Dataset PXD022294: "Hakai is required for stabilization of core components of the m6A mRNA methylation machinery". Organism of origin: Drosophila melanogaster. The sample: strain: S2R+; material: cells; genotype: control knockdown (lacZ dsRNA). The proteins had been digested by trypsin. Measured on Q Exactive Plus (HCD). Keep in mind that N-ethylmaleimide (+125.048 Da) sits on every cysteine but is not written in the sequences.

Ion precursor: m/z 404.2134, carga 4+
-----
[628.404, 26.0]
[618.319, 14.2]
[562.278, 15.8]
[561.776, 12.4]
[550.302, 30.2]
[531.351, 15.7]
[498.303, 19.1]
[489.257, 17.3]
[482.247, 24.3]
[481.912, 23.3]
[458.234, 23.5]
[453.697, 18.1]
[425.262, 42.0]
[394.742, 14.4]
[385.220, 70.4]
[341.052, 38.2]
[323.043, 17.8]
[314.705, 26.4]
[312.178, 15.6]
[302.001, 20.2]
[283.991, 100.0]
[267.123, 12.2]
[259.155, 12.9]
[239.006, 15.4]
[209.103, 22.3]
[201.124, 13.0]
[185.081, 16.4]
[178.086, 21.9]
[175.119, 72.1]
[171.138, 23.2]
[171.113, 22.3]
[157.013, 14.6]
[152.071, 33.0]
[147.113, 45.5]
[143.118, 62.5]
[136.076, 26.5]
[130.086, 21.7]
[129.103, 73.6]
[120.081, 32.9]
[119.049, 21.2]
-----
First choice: AVAHLHDNW(+31.99)ILHR
Confidence: moderate
What each peak is: 143.118 = a2 | 171.113 = b2 | 175.119 = y1 | 312.178 = y2 | 425.262 = y3 | 458.234 = y10+++ | 481.912 = y11+++ | 482.247 = y11+++ isotope | 561.776 = y8++ | 562.278 = y8++ isotope | 618.319 = y9++